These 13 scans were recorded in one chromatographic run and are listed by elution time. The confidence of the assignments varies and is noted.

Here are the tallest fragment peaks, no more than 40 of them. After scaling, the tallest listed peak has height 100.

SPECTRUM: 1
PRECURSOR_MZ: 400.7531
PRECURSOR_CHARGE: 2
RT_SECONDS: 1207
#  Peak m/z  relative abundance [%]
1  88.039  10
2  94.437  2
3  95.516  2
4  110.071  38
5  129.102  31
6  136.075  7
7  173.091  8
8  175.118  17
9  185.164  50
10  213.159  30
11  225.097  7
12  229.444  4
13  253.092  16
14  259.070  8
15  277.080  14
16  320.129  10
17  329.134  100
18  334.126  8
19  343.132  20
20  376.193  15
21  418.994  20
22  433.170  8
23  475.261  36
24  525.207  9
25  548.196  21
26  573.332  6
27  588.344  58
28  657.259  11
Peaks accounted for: 175.12 y1 | 376.19 y3 | 475.26 y4 | 588.34 y5 | 213.16 b2 | 185.16 a2
Assignment: VLIVSNR
Reliability: 90%
Runners-up: none found
Bonds covered: 4 of 6 | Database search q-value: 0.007 | Protein match: Spore protein YkvP/CgeB glycosyl transferase-like domain-containing protein (MSMEI_5810, I7FTP4) | Taxon: Mycolicibacterium smegmatis

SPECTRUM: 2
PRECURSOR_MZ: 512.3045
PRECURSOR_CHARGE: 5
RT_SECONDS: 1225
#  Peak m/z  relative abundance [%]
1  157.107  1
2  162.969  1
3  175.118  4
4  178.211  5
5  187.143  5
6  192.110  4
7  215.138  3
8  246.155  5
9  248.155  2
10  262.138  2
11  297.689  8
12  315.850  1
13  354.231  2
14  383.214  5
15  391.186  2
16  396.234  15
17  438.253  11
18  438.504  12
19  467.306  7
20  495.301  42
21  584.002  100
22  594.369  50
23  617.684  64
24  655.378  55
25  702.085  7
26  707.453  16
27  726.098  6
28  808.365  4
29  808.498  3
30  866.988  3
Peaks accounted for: 175.12 y1 | 246.16 y2 | 383.21 y3 | 192.11 y3^2+ | 438.25 y12^3+ | 584.00 y16^3+ | 617.68 y17^3+ | 655.38 y18^3+ | 396.23 b4 | 495.30 b5 | 248.16 b5^2+ | 594.37 b6 | 297.69 b6^2+ | 707.45 b7 | 354.23 b7^2+ | 808.50 b8 | 702.09 b20^3+ | 157.11 y1-18 | 866.99 y16-17^2+ | 467.31 a5 | 187.14 internal IT-28 | 215.14 internal IT
Assignment: RPAAVVITPSRPVNPPRPVVAHAR
Reliability: 90%
Runners-up: none found
Bonds covered: 10 of 23 | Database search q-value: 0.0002

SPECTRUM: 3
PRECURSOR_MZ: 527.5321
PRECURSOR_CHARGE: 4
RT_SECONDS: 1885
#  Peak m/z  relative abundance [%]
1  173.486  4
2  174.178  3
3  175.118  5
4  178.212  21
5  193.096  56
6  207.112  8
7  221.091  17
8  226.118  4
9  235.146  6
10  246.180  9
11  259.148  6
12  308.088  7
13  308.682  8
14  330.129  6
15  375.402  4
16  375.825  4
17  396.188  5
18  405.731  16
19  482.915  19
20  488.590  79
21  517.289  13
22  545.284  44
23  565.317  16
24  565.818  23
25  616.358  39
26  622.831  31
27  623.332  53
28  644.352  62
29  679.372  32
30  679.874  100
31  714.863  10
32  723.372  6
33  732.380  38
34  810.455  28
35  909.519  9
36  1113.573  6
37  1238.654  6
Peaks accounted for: 175.12 y1 | 810.46 y7 | 405.73 y7^2+ | 909.52 y8 | 1238.65 y11 | 732.38 y13^2+ | 488.59 y13^3+ | 545.28 b5 | 644.35 b6 | 723.37 y13-18^2+ | 517.29 a5 | 616.36 a6 | 330.13 internal DDV
Assignment: SRIGMVPQDDVVHGQLTVR
Reliability: 90%
Runners-up: none found
Bonds covered: 6 of 18 | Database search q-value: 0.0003

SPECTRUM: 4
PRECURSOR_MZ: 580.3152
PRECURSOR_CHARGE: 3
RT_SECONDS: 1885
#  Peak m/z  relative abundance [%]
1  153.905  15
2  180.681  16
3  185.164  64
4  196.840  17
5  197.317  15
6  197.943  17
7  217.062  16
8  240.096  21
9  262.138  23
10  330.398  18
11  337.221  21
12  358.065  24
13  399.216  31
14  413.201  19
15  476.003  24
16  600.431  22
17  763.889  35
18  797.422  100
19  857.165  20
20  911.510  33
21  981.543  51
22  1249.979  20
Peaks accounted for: 797.42 y7 | 399.22 y7^2+ | 981.54 y9 | 763.89 y14^2+ | 185.16 a2
Assignment: VIDDTTIAIPERPGNK
Reliability: 60%
Runners-up: something else (40%)

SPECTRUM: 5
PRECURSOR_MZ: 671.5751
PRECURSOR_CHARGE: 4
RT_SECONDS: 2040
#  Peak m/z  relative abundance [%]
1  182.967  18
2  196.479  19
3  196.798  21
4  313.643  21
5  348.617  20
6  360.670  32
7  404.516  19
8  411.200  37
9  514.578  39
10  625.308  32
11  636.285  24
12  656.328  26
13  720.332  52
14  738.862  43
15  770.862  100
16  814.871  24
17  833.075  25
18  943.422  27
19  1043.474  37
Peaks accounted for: 720.33 y6 | 360.67 y6^2+ | 770.86 y14^2+ | 943.42 y19^2+ | 1043.47 y21^2+ | 833.08 y25^3+ | 738.86 y14-64^2+
Assignment: ADPSKVSIGGGSSPGGPDHLFPM(ox)ETAR
Reliability: 60%
Runners-up: something else (40%)

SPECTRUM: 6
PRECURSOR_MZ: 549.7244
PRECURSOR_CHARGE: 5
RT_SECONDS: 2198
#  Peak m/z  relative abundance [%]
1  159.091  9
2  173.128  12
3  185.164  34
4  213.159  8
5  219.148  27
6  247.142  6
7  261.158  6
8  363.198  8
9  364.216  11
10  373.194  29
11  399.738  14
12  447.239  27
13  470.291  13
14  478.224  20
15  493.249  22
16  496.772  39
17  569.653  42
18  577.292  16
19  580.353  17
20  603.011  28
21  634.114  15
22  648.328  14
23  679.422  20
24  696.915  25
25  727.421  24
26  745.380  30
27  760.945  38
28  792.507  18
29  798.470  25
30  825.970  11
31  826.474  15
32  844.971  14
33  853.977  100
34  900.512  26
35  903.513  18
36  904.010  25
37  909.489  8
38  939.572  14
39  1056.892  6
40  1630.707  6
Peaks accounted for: 798.47 y7 | 399.74 y7^2+ | 696.92 y12^2+ | 760.95 y14^2+ | 853.98 y16^2+ | 569.65 y16^3+ | 903.51 y17^2+ | 213.16 b2 | 580.35 b6 | 679.42 b7 | 792.51 b8 | 939.57 b9 | 470.29 b9^2+ | 844.97 y16-18^2+ | 185.16 a2 | 219.15 internal FV-28 | 247.14 internal FV | 261.16 internal IF | 904.01 y17^2+ M+1
Assignment: VIGRPGVIFVGEGAPNRVKPLLAQEK
Reliability: 90%
Runners-up: none found
Bonds covered: 9 of 25 | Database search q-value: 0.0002 | Protein match: Conserved transmembrane protein (MSMEI_4186, I7FPJ5) | Taxon: Mycolicibacterium smegmatis
Likely co-fragmented peptide: HGARPAGVFVVTDGKPVWEPAVDSTR, 5+, precursor 550.49. Ions: 363.20 y3 | 478.22 y4 | 577.29 y5 | 648.33 y6 | 745.38 y7

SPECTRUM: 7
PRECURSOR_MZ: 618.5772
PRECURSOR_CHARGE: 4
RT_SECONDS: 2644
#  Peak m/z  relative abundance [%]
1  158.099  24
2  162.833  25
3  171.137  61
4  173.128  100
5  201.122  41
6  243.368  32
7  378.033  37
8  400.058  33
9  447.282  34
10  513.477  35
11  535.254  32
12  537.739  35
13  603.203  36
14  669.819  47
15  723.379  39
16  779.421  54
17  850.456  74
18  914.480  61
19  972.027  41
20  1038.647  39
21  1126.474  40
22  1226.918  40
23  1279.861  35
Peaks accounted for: 779.42 y14^2+ | 850.46 y16^2+ | 914.48 y17^2+ | 201.12 b2 | 173.13 a2
Assignment: SLNESLQAAIAAAKVEEAERNTR
Reliability: 60%
Runners-up: something else (40%)

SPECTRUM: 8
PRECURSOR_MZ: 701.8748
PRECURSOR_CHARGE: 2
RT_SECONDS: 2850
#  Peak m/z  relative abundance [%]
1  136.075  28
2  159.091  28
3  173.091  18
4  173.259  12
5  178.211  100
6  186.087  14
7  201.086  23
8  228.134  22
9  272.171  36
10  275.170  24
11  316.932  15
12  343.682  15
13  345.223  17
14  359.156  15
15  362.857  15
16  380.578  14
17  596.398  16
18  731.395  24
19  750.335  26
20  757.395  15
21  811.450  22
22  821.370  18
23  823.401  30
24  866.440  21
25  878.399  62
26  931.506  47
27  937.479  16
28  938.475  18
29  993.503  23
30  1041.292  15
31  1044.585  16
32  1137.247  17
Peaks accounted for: 275.17 y3 | 731.40 y7 | 931.51 y9 | 1044.59 y10 | 201.09 b2 | 359.16 b4 | 173.09 a2
Assignment: AEGTITVEDVLGAK
Reliability: 90%
Runners-up: none found
Bonds covered: 5 of 13 | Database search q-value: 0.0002
Likely co-fragmented peptide: DRYDTVAGPANAAANLTLGLTHSPEPR, 4+, precursor 702.61. Ions: 272.17 y2 | 750.34 b6 | 821.37 b7 | 823.40 y7 | 878.40 b8 | 993.50 y9

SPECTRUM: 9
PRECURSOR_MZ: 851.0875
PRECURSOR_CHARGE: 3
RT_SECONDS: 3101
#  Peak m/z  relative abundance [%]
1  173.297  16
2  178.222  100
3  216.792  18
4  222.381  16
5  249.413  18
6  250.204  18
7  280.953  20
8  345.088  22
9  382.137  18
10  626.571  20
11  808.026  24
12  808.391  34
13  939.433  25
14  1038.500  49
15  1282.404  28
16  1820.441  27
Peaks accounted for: 808.39 y6 | 939.43 y7 | 1038.50 y8
Assignment: GLEPPYGKVPMNMVVMQQDYVR
Reliability: 60%
Runners-up: something else (40%)

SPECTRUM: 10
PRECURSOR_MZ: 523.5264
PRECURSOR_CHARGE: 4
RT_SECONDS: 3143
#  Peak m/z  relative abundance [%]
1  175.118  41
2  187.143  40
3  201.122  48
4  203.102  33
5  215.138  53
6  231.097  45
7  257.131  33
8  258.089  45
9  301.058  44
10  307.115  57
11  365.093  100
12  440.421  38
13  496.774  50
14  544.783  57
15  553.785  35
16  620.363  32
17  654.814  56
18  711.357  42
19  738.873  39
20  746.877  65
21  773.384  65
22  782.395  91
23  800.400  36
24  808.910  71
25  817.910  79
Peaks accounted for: 175.12 y1 | 553.79 y8^2+ | 654.81 y10^2+ | 711.36 y11^2+ | 746.88 y12^2+ | 782.40 y13^2+ | 817.91 y14^2+ | 215.14 b2 | 544.78 y8-18^2+ | 773.38 y13-18^2+ | 808.91 y14-18^2+ | 187.14 a2 | 201.12 internal LS | 203.10 internal TE-28 | 231.10 internal TE
Assignment: ITELAAALSDDFDRLERR
Reliability: 90%
Runners-up: none found
Bonds covered: 8 of 17 | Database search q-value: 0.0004 | Protein match: CobQ/CobB/MinD/ParA nucleotide binding domain-containing protein (MSMEG_0067, A0QNJ7) | Taxon: Mycolicibacterium smegmatis

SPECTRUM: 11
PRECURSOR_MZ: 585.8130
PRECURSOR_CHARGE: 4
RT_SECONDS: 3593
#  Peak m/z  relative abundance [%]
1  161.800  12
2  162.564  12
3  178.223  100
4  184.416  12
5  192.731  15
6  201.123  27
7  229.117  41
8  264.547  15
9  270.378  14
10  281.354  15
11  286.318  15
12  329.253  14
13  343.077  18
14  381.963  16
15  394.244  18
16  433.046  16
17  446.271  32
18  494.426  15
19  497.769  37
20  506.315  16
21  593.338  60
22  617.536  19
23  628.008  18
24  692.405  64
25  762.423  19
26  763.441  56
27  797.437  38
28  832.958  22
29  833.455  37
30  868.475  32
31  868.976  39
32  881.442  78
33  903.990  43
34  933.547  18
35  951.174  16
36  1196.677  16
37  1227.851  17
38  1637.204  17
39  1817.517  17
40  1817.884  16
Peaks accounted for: 797.44 y14^2+ | 832.96 y15^2+ | 868.48 y16^2+ | 903.99 y17^2+ | 229.12 b2 | 201.12 a2 | 833.46 y15^2+ M+1 | 868.98 y16^2+ M+1
Assignment: VEAAYAAAAESALHLEDILARR
Reliability: 60%
Runners-up: something else (40%)
Likely co-fragmented peptide: VGRPDDIAGIAVFLASR, 3+, precursor 586.33. Ions: 446.27 y4 | 593.34 y5 | 692.41 y6 | 763.44 y7 | 881.44 b9 | 933.55 y9

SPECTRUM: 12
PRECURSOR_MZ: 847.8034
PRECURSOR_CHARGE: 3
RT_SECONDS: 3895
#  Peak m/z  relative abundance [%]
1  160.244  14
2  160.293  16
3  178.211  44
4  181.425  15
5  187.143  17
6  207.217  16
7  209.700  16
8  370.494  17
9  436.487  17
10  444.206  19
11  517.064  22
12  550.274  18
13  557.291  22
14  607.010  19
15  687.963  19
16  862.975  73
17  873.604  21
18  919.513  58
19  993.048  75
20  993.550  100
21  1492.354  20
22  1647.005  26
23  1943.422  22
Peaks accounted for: 862.98 y15^2+ | 919.51 y16^2+ | 993.05 y17^2+ | 444.21 b4 | 557.29 b5 | 187.14 a2 | 993.55 y17^2+ M+1
Assignment: LTDNLFLASMRPPVTDQLIQLR
Reliability: 60%
Runners-up: something else (40%)

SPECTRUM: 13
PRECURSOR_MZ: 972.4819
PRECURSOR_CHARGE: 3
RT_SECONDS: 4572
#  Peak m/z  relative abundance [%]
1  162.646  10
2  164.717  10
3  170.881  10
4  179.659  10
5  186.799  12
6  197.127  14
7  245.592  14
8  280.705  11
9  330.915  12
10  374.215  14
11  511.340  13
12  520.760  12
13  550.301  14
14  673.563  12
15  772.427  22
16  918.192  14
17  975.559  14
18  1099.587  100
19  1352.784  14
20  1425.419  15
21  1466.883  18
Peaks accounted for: 374.22 y4 | 772.43 y8 | 1099.59 y11 | 550.30 y11^2+ | 197.13 internal PV
Assignment: SVDVLGVGSDSEDGGEISLPVMGVIEAGAR
Reliability: 60%
Runners-up: something else (40%)

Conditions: Sample organism: Mycolicibacterium smegmatis. Anti-FLAG M2 resin immunoprecipitation from lysates, elution with 3x FLAG peptide, tryptic digestion; nanoLC on Acclaim PepMap100 50 cm column coupled to Orbitrap Fusion Lumos, label-free. Experimental condition: material: cells; genotype: wild type (untagged); time: stationary phase (24 h); medium: Middlebrook 7H9 with 0.2% glycerol and 0.05% Tween 80; extract: anti-FLAG immunoprecipitation eluate. The proteins were cleaved with trypsin. Measured on Orbitrap Fusion Lumos (HCD).